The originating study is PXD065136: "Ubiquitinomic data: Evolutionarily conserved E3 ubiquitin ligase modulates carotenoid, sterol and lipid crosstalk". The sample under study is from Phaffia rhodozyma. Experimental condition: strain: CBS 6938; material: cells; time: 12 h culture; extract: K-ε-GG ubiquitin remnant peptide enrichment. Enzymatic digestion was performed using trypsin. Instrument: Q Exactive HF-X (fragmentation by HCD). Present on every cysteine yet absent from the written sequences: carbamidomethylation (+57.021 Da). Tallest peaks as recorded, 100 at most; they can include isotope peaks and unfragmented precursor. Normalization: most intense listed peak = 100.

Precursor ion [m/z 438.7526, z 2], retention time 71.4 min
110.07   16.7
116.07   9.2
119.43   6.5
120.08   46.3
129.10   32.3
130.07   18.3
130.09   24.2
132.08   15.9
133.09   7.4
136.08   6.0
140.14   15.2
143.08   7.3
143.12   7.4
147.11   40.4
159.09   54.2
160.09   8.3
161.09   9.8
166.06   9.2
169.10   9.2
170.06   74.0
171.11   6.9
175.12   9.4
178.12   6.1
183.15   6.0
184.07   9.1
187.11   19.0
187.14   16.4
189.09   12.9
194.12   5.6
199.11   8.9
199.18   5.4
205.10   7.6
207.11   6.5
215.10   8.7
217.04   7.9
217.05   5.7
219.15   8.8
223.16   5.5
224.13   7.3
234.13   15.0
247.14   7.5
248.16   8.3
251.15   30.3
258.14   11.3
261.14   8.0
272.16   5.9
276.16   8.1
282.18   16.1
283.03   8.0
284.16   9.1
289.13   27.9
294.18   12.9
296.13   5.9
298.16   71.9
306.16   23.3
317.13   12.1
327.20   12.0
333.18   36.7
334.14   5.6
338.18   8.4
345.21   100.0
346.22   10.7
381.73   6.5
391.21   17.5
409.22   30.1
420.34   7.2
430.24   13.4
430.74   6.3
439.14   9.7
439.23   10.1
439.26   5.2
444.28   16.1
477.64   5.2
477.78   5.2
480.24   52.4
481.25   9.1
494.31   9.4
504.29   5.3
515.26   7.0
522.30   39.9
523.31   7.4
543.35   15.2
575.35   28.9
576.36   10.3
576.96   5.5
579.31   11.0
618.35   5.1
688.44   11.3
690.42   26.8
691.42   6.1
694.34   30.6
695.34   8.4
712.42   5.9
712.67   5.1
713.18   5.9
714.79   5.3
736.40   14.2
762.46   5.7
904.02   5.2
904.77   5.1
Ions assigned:
mz,ion
147.11,y1 +K
248.16,y2 +T
345.21,y3 +P
444.28,y4 +V
543.35,y5 +V
690.42,y6 +F
129.10,y1-H2O
130.09,y1-NH3
327.20,y3-H2O
306.16,a2
430.24,prec-NH3^2
120.08,immonium F
159.09,immonium W
160.09,immonium W M+1
346.22,y3 M+1
430.74,prec-NH3^2 M+1
691.42,y6 M+1
Peptide matches:
  WFVVPTK [near certain, 99%]
Explained intensity: 29% | Bonds covered: 6 of 6 | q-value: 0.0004